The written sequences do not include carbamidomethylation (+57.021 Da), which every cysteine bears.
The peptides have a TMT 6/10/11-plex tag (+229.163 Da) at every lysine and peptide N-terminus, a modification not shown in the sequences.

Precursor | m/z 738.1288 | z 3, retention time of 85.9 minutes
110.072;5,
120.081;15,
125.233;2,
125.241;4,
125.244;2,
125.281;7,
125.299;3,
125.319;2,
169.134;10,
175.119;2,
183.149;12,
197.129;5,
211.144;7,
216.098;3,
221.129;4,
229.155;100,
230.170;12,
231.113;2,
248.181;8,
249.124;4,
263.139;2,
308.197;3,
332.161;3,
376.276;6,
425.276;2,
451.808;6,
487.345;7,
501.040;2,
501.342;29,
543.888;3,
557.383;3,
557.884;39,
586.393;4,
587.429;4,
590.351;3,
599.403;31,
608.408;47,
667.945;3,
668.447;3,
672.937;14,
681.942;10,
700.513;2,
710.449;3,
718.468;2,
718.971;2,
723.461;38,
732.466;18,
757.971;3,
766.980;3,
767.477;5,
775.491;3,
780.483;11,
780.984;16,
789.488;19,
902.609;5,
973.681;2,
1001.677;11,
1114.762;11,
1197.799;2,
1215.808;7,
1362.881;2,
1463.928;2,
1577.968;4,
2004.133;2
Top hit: KITTVITFTNPLPVPL
Posterior probability: 99%
Modifications: only the fixed ones; Elemental formula: C100[13C]8H180N20[15N]2O26; Precursor error: -0.1 ppm; Intensity explained: 82%
Peaks accounted for:
229.155 y2
608.408 b7++
557.884 b6++
723.461 b9-H2O++
599.403 b7-H2O++
501.342 b5++
789.488 b10++
732.466 b9++
780.984 b10-H2O++ 13C
120.081 Imm-F
672.937 b8-H2O++
230.170 whole tag
1001.677 b5
1114.762 b6
780.483 b10-H2O++
681.942 b8++
169.134 internal-PV-CO
1215.808 b7
211.144 y2-H2O
451.808 b4++
197.129 internal-PV
902.609 b4
249.124 internal-TF
221.129 internal-TF-CO
587.429 b1
1577.968 b10
308.197 internal-PLP
216.098 internal-TN
700.513 b2
1362.881 b8
231.113 internal-TF-H2O
425.276 y4
973.681 a5
1463.928 b9
1197.799 b7-H2O

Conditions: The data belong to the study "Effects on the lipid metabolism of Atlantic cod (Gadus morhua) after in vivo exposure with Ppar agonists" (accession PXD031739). The sample originates from Gadus morhua. The proteins had been digested by trypsin. Instrument: Q Exactive; fragmentation: HCD.